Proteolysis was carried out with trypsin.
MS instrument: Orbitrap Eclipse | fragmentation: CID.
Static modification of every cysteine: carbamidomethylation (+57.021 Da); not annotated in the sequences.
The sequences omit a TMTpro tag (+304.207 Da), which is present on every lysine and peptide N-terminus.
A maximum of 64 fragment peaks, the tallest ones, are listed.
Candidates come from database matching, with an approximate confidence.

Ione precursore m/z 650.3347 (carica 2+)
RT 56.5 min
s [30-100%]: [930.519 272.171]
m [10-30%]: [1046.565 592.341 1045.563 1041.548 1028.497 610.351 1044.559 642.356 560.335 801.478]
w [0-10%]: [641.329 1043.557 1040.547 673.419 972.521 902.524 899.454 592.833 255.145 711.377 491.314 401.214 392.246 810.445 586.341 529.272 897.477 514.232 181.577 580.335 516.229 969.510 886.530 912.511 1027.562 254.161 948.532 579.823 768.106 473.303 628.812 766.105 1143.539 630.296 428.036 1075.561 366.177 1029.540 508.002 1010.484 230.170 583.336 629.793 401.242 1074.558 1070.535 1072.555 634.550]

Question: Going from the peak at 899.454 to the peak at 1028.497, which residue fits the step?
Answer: With a residue mass of 129.043, glutamate (E) matches the gap of 129.043.

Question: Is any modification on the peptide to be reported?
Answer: Yep: phosphorylation on S3.

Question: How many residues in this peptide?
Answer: 8 residues in total.

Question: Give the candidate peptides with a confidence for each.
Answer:
1. SVS[Phospho]LQEPR, probability 99%

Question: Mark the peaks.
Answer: {"930.519": "b6-98", "272.171": "y2", "1028.497": "b6", "642.356": "y5", "560.335": "b3-98", "801.478": "b5-98", "641.329": "p-18^2+", "673.419": "b4-98", "899.454": "b5", "255.145": "y2-17", "711.377": "y6-98", "491.314": "b2", "401.214": "y3", "392.246": "b1", "810.445": "y7-98", "529.272": "y4", "254.161": "y2-18", "473.303": "b2-18", "1010.484": "b6-18"}

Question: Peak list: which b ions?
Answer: b1, b2, b5 and b6.

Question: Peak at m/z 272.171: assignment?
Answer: That's y2 at m/z 272.171, in other words the last 2 residues (PR), charge 1+.

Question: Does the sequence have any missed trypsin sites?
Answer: None present.

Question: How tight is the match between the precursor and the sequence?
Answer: The calculated m/z is 650.3351, so the error is -0.6 ppm.